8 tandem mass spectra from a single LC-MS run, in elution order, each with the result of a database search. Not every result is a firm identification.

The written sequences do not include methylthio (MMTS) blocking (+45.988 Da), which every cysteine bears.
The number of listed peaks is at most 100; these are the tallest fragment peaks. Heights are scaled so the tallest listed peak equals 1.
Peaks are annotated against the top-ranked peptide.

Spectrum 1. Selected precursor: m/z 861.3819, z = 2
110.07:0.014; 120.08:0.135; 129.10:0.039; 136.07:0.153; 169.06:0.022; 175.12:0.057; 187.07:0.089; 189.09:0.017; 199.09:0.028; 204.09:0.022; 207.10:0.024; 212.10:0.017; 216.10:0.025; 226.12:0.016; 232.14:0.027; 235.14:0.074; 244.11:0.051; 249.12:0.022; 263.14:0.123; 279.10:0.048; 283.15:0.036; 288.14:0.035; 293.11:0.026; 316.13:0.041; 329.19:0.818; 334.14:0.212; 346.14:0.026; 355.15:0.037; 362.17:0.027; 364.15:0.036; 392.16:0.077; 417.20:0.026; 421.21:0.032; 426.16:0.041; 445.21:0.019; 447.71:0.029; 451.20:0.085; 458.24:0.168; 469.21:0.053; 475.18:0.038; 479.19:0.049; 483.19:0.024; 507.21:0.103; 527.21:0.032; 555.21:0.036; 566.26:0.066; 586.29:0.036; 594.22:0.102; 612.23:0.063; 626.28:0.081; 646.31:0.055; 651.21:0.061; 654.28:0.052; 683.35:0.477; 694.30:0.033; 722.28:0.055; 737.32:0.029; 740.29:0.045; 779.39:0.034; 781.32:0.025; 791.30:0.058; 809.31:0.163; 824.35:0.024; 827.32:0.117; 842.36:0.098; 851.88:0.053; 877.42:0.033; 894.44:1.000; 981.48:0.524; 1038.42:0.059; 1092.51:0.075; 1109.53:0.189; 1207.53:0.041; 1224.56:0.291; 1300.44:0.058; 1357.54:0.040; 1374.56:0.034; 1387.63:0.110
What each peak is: Imm-F = 120.08 | Imm-Y = 136.07 | b2-H2O = 169.06 | y1 = 175.12 | b2 = 187.07 | internal-PN = 212.10 | internal-QS = 216.10 | internal-PQ = 226.12 | y2 = 232.14 | internal-YD = 279.10 | b3-H2O = 316.13 | y3 = 329.19 | b3 = 334.14 | internal-FYD = 426.16 | y4 = 458.24 | internal-NPQE = 469.21 | b4-H2O = 479.19 | internal-GFYD = 483.19 | internal-PNPQE = 566.26 | y5 = 586.29 | b5-H2O = 594.22 | b5 = 612.23 | y6 = 683.35 | b6-H2O = 722.28 | b6 = 740.29 | y7-H2O = 779.39 | b7-H2O = 809.31 | b7 = 827.32 | p-H2O²⁺ = 851.88 | y8-NH3 = 877.42 | y8 = 894.44 | y9 = 981.48 | b9 = 1038.42 | y10-NH3 = 1092.51 | y10 = 1109.53 | y11-NH3 = 1207.53 | y11 = 1224.56 | b12-H2O = 1374.56 | y12 = 1387.63
Putative peptide: EGFYDQSPNPQEPGR as its M+1 isotope
Chance of being right: 99%
Competing matches: none in contention
Share of listed intensity explained: 76%
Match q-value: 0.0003
Measured neutral mass: 1720.749 Da (M+1 peak)

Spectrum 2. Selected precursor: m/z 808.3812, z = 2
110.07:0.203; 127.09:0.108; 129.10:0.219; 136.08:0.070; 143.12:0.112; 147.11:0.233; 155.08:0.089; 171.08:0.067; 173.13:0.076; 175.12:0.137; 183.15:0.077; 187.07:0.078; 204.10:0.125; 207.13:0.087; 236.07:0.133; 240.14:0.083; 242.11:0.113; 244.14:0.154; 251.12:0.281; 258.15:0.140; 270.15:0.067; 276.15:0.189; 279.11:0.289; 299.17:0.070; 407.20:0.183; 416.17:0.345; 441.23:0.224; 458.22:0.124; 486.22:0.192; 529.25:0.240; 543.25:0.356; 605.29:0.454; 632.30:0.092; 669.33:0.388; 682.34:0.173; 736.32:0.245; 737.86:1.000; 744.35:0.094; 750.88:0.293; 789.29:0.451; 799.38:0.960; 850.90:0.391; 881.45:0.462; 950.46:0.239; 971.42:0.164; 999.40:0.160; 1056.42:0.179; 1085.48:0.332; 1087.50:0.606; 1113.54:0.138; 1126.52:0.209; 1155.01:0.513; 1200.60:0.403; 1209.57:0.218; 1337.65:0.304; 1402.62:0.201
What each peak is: Imm-H = 110.07 | y1-H2O = 129.10 | y1 = 147.11 | a2 = 251.12 | y2-H2O = 258.15 | y2 = 276.15 | b2 = 279.11 | y3 = 407.20 | b3 = 416.17 | b4 = 529.25 | b10²⁺ = 605.29 | y11²⁺ = 669.33 | y6 = 736.32 | y12²⁺ = 737.86 | p-H2O²⁺ = 799.38 | y8 = 950.46 | y9 = 1087.50 | y10 = 1200.60 | b10 = 1209.57 | y11 = 1337.65
Putative peptide: [Delta:H(2)C(2)]-DHHLHTLEEAMEK
Chance of being right: 55%
Competing matches: none in contention
Measured neutral mass: 1614.748 Da

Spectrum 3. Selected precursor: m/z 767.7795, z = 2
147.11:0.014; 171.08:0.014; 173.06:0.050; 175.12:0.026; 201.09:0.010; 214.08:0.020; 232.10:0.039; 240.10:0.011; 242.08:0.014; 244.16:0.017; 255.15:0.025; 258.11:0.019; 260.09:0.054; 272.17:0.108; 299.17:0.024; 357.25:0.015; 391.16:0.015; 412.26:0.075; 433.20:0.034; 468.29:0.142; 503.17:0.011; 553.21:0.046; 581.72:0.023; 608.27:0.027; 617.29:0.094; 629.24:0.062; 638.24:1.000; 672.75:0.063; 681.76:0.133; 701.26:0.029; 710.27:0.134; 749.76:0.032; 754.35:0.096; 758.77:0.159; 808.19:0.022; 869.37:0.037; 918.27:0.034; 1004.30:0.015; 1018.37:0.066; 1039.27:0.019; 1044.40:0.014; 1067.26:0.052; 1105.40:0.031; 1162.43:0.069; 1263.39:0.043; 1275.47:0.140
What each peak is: internal-P[Oxidation]G = 171.08 | b2 = 173.06 | y1 = 175.12 | internal-SP[Oxidation] = 201.09 | internal-GSP[Oxidation]-H2O = 240.10 | b3-H2O = 242.08 | y2-NH3 = 255.15 | internal-GSP[Oxidation] = 258.11 | b3 = 260.09 | y2 = 272.17 | y4 = 468.29 | y9²⁺ = 553.21 | y10²⁺ = 581.72 | y5 = 617.29 | y11-H2O²⁺ = 629.24 | y11²⁺ = 638.24 | y12-H2O²⁺ = 672.75 | y12²⁺ = 681.76 | y13-H2O²⁺ = 701.26 | y13²⁺ = 710.27 | y6 = 754.35 | p-H2O²⁺ = 758.77 | y7 = 869.37 | b9 = 918.27 | y8 = 1018.37 | a10 = 1039.27 | b10 = 1067.26 | y9 = 1105.40 | y10 = 1162.43 | b12 = 1263.39 | y11 = 1275.47
Putative peptide: DGSP[Oxidation]GSCDHCPVPR
Chance of being right: 90%
Competing matches: none in contention
Share of listed intensity explained: 88%
Measured neutral mass: 1533.544 Da

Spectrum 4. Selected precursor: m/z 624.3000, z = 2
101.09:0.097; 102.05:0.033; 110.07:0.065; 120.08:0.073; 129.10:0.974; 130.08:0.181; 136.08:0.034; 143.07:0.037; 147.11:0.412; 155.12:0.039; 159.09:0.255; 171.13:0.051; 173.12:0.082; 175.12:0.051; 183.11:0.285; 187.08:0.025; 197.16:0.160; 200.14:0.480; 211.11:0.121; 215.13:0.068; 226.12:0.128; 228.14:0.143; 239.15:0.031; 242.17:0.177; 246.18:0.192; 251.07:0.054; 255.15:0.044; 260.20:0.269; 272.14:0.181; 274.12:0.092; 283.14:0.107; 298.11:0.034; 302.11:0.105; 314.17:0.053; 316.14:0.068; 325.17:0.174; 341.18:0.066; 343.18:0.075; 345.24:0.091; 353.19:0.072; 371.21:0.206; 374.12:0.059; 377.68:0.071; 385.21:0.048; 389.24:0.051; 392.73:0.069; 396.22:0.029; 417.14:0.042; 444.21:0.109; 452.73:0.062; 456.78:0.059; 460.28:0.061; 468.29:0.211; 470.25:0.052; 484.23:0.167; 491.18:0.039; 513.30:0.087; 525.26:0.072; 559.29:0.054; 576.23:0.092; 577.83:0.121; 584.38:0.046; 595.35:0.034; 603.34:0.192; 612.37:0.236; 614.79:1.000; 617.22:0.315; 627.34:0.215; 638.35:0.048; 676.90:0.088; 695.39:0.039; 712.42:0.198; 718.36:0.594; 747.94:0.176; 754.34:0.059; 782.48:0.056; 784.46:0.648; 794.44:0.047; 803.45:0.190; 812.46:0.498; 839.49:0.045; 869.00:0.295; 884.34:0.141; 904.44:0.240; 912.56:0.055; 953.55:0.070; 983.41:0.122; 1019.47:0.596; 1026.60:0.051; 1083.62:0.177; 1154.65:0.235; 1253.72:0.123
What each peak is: y1-H2O = 129.10 | y1-NH3 = 130.08 | y1 = 147.11 | Imm-W = 159.09 | a2 = 200.14 | b2-NH3 = 211.11 | b2 = 228.14 | y2 = 246.18 | internal-DEE = 374.12 | internal-DWD = 417.14 | y7-NH3²⁺ = 444.21 | y7²⁺ = 452.73 | y5 = 603.34 | p-H2O²⁺ = 614.79 | y6 = 718.36 | b7-H2O = 884.34 | y7 = 904.44 | b8-H2O = 983.41 | y8 = 1019.47
Putative peptide: QVDWDEEVVK as its M+1 isotope
Chance of being right: 99%
Competing matches: none in contention
Share of listed intensity explained: 41%
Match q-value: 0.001
Measured neutral mass: 1246.585 Da (M+1 peak)

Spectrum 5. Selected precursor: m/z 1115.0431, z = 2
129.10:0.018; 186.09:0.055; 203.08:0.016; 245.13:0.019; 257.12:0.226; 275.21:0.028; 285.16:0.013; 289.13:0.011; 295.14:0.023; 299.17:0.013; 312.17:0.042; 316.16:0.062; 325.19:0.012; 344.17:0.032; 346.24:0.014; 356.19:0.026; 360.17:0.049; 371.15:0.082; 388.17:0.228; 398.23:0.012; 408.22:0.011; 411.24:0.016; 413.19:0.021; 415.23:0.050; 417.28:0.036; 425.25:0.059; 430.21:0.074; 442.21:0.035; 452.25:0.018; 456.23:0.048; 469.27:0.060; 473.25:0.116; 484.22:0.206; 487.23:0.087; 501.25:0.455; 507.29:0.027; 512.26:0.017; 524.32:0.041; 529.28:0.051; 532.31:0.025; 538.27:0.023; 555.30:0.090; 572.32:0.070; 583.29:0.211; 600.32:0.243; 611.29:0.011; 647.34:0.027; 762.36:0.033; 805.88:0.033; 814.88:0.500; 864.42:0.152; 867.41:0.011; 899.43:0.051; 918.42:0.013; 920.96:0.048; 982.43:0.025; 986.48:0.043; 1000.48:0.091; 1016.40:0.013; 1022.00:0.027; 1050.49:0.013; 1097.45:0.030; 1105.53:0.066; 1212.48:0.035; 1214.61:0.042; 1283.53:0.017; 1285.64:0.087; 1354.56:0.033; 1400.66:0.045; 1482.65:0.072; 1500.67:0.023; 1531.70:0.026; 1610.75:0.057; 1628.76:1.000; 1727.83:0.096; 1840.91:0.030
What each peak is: y1-H2O = 129.10 | b2 = 186.09 | internal-AM = 203.08 | internal-ML = 245.13 | b3 = 257.12 | y2 = 275.21 | a4 = 360.17 | b4 = 388.17 | y4 = 417.28 | internal-NAML = 430.21 | a5 = 473.25 | b5-NH3 = 484.22 | b5 = 501.25 | y5 = 532.31 | a6 = 572.32 | b6-NH3 = 583.29 | b6 = 600.32 | y6 = 647.34 | y7 = 762.36 | y15-H2O²⁺ = 805.88 | y15²⁺ = 814.88 | y16²⁺ = 864.42 | y8 = 899.43 | y17²⁺ = 920.96 | y18²⁺ = 986.48 | y9 = 1000.48 | y19²⁺ = 1022.00 | p-H2O²⁺ = 1105.53 | y11 = 1214.61 | y12 = 1285.64 | y13 = 1400.66 | y14 = 1531.70 | y15-H2O = 1610.75 | y15 = 1628.76 | y16 = 1727.83 | y17 = 1840.91
Putative peptide: ANAMLVPMDATITHDDDAAKK as its M+1 isotope
Chance of being right: 99%
Competing matches: none in contention
Share of listed intensity explained: 78%
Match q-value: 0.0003
Measured neutral mass: 2228.072 Da (M+1 peak)

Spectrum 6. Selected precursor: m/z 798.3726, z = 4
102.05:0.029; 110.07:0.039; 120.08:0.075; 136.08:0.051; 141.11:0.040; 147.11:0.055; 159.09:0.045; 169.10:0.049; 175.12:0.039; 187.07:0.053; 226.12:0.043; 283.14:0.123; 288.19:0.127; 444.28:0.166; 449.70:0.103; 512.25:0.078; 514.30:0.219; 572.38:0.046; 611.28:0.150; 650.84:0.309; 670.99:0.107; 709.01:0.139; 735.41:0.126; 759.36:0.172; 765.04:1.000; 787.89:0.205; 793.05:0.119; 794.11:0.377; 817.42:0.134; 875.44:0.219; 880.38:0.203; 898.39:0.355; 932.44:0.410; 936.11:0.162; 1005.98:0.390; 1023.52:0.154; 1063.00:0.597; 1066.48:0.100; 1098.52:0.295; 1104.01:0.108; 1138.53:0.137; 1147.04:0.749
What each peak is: Imm-E = 102.05 | Imm-F = 120.08 | Imm-Y = 136.08 | y1 = 147.11 | internal-PA = 169.10 | internal-GE = 187.07 | internal-PQ = 226.12 | internal-GPQ = 283.14 | y4 = 444.28 | y5 = 572.38 | b7 = 611.28 | y16³⁺ = 670.99 | y17³⁺ = 709.01 | y19³⁺ = 765.04 | y13²⁺ = 817.42 | b10-H2O = 880.38 | b10 = 898.39 | y15²⁺ = 932.44 | y16²⁺ = 1005.98 | y17²⁺ = 1063.00 | b12 = 1066.48 | y18²⁺ = 1098.52 | y19-NH3²⁺ = 1138.53 | y19²⁺ = 1147.04
Putative peptide: VN[Deamidated]GGGPQGETPANFDDYHAFGHWYKPTVK
Chance of being right: 80%
Competing matches: VNGGGPQ[Deamidated]GETPANFDDYHAFGHWYKPTVK 5%
Positional isomers that this scan does not fully resolve.
Measured neutral mass: 3189.461 Da

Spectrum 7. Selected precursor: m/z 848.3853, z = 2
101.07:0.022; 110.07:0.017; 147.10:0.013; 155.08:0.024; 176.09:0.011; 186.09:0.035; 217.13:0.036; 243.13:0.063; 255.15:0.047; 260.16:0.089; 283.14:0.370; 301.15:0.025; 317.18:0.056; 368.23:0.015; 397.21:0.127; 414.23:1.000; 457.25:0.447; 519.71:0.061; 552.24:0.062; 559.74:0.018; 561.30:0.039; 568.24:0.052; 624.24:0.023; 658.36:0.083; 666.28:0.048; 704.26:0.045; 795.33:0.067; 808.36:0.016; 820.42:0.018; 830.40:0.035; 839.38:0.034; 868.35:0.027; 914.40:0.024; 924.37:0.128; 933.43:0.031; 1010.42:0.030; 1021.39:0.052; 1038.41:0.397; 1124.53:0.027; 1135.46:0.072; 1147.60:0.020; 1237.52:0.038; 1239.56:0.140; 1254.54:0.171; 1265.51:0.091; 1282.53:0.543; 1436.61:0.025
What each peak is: Imm-Q = 101.07 | Imm-H = 110.07 | internal-PG = 155.08 | internal-GQ = 186.09 | y2-NH3 = 243.13 | y2 = 260.16 | internal-PGQ = 283.14 | y3 = 317.18 | y4-NH3 = 397.21 | y4 = 414.23 | b9²⁺ = 519.71 | b5 = 552.24 | y5 = 561.30 | b10²⁺ = 568.24 | y6 = 658.36 | b6 = 666.28 | b7 = 795.33 | p-H2O²⁺ = 839.38 | b8 = 924.37 | a9 = 1010.42 | b9-NH3 = 1021.39 | b9 = 1038.41 | b10 = 1135.46 | a11 = 1254.54 | b11-NH3 = 1265.51 | b11 = 1282.53 | b13 = 1436.61
Putative peptide: DDIAHNEENPFPGQL
Chance of being right: 99%
Competing matches: none in contention
Share of listed intensity explained: 78%
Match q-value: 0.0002
Measured neutral mass: 1694.756 Da
Termini: one end was not made by the enzyme

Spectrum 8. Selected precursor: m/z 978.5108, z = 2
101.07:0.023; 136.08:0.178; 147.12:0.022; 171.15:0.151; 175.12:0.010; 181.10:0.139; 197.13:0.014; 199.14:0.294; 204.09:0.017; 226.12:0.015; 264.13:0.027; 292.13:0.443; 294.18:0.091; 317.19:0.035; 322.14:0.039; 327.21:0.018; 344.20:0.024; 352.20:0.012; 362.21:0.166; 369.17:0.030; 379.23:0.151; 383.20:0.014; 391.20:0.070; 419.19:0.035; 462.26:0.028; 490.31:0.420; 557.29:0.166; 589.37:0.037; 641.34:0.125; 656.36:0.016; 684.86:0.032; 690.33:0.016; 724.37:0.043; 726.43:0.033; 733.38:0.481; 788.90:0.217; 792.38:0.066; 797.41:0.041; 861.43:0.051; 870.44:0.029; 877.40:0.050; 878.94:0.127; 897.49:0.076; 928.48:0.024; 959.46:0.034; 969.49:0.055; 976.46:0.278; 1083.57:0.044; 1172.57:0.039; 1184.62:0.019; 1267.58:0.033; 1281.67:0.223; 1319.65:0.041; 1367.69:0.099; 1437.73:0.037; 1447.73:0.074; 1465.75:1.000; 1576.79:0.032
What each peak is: Imm-Q = 101.07 | Imm-Y = 136.08 | y1 = 147.12 | a2 = 171.15 | b2 = 199.14 | y2 = 294.18 | b3-H2O = 344.20 | b3 = 362.21 | internal-VYQ = 391.20 | y4 = 490.31 | y5 = 589.37 | y11²⁺ = 641.34 | y12²⁺ = 684.86 | y13-H2O²⁺ = 724.37 | y6 = 726.43 | y13²⁺ = 733.38 | y14-NH3²⁺ = 788.90 | y14²⁺ = 797.41 | y15-NH3²⁺ = 870.44 | y15²⁺ = 878.94 | y8 = 897.49 | y16²⁺ = 928.48 | p-NH3²⁺ = 969.49 | y9 = 1083.57 | y10 = 1184.62 | y11 = 1281.67 | y13 = 1465.75 | y14-NH3 = 1576.79
Putative peptide: VVYQPSPTWGNHVPVFK as its M+1 isotope
Chance of being right: 99%
Competing matches: none in contention
Share of listed intensity explained: 67%
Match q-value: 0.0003
Measured neutral mass: 1955.007 Da (M+1 peak)

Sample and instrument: The specimen is from Heligmosomoides polygyrus bakeri. The study compares the excretory-secretory proteins of Heligmosomoides polygyrus bakeri fourth-stage larvae, males and females, that developed in mice with dextran sulphate sodium-induced colitis or in untreated control mice. Larvae were collected six days after infection, cultured by sex, and their secreted proteins identified by LC-MS/MS. Sample conditions: material: excretory-secretory products; time: L4 stage (6 days post infection). Proteolysis: trypsin. Source instrument: LTQ Orbitrap Elite.